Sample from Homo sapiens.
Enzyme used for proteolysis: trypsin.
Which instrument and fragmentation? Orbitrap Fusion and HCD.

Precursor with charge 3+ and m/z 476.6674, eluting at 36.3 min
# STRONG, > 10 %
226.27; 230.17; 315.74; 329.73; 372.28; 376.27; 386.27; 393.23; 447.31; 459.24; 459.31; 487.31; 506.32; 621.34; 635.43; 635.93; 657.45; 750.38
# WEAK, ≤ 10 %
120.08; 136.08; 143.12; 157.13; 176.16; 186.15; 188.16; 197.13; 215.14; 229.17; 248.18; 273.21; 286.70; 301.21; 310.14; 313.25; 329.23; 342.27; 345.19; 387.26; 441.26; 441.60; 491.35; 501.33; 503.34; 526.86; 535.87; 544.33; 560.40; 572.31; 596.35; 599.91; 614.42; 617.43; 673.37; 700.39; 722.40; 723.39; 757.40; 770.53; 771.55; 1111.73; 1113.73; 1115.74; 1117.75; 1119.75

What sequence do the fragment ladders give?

The 3+ precursor ion, m/z 476.6674, has neutral mass 1426.980 Da.

y series, C-terminal end first, starting from the mass of water plus a proton (19.018):
y1 376.27: +357.25 = K(+229.16)
y2 447.31: +71.04 = A
y3 560.40: +113.09 = L/I
y4 657.45: +97.05 = P
y5 770.53: +113.08 = L/I
From the last y ion to the whole peptide (MH+): 657.46 = a gap that could be A + K(+229.16), after taking off the terminal +229.16

We read the b series from the N-terminus, starting from a proton (1.007):
b1 301.21: +300.20 = A with the terminal +229.16
b3 771.55: +470.34 = a gap that could be K(+229.16) + L/I

Across the two ladders, b 301.21 to the complement of y 770.53: 357.25 = K(+229.16)

It matches [+229.1629]-AK[+229.1629]LPLAK[+229.1629], which is 1426.984 Da by calculation. The mass differences alone cannot distinguish L from I.

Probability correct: 99%
Assigned peaks: 230.17 -> intact tag; 273.21 -> a1; 301.21 -> b1; 329.23 -> y4++; 329.73 -> b2++; 376.27 -> y1; 386.27 -> b3++; 447.31 -> y2; 491.35 -> b5++; 526.86 -> b6++; 560.40 -> y3; 657.45 -> y4; 770.53 -> y5; 771.55 -> b3